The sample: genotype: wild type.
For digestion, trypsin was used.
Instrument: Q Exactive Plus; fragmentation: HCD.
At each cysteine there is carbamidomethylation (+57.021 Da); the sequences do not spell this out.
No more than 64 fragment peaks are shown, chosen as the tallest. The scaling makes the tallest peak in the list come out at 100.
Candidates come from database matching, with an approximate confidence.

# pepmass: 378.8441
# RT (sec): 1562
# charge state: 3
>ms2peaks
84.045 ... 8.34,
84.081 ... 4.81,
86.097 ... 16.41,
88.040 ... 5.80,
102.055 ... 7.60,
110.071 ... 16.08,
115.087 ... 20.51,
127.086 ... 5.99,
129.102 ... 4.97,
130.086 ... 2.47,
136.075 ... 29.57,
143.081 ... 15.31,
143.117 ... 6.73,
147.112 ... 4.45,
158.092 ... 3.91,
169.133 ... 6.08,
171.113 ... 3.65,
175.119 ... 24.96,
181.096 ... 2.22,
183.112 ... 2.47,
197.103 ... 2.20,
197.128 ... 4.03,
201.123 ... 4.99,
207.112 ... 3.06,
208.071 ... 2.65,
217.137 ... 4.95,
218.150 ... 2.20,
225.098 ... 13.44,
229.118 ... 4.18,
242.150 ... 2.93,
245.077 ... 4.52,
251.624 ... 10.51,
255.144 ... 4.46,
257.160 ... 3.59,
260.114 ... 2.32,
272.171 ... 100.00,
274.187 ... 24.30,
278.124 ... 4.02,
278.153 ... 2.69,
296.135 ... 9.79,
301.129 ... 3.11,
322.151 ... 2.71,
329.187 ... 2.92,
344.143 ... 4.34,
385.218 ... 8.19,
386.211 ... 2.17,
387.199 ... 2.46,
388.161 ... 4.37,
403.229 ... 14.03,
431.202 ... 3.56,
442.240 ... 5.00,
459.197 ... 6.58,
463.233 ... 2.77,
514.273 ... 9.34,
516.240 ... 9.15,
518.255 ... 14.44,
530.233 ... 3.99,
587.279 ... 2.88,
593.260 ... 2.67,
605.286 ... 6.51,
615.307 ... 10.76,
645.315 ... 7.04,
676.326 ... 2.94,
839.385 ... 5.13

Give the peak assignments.
y1 (175.119) | y2 (274.187) | y3 (403.229) | y4 (518.255) | y5 (605.286) | y6 (676.326) | y7 (839.385) | b3 (296.135) | b4 (459.197) | b5 (530.233) | y1-17 (158.092) | y2-17 (257.160) | y3-18 (385.218) | y5-18 (587.279) | b3-18 (278.124) | a4 (431.202) | DEV internal (344.143) | SHY internal (388.161) | immonium E-18 (84.045) | immonium D (88.040) | immonium E (102.055) | immonium H (110.071) | immonium Y (136.075)

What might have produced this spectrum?
ASHYASDEVR
Confidence: 0.99
Also possible: none

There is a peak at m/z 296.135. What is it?
Peak at m/z 296.135, assigned b3: the first 3 residues (ASH), charge 1+.

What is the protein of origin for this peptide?
Spectrin alpha chain, non-erythrocytic 1 (Sptan1, P16546), residues 430 to 439.